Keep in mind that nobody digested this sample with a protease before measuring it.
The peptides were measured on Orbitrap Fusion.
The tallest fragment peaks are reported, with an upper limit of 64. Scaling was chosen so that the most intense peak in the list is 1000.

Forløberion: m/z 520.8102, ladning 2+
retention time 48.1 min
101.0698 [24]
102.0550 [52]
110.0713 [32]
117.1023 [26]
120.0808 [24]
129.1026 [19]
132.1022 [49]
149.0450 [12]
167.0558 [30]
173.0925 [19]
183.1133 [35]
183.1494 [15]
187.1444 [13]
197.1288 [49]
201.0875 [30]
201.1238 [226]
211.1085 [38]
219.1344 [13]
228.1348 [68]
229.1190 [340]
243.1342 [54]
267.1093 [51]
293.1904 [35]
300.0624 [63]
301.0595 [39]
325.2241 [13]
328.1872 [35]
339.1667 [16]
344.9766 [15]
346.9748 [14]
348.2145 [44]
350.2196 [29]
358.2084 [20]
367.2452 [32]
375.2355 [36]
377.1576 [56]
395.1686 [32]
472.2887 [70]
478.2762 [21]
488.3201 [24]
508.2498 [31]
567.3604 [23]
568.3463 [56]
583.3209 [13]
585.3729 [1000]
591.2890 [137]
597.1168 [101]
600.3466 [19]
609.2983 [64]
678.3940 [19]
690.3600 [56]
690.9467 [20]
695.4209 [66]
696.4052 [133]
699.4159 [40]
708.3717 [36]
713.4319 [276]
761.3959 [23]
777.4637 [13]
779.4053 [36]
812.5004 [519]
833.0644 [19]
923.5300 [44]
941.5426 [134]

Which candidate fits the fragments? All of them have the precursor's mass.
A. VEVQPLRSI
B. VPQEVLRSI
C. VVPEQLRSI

A (VEVQPLRSI). Matched b and y ions stand at 11 for A, 6 for B and 5 for C.

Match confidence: almost certain
Fragment matches: {"132.1022": "y1", "219.1344": "y2", "375.2355": "y3", "488.3201": "y4", "585.3729": "y5", "293.1904": "y5^2", "713.4319": "y6", "812.5004": "y7", "941.5426": "y8", "229.1190": "b2", "328.1872": "b3", "358.2084": "y3-NH3", "567.3604": "y5-H2O", "568.3463": "y5-NH3", "695.4209": "y6-H2O", "696.4052": "y6-NH3", "348.2145": "y6-H2O^2", "923.5300": "y8-H2O", "211.1085": "b2-H2O", "201.1238": "a2", "228.1348": "int. VQ", "367.2452": "int. PLR", "101.0698": "imm Q", "102.0550": "imm E"}
Another precursor seems to contribute: HEQLTVAEI (2+), giving b2 267.1093, b3 395.1686, b4 508.2498, b5 609.2983, b6 708.3717, b7 779.4053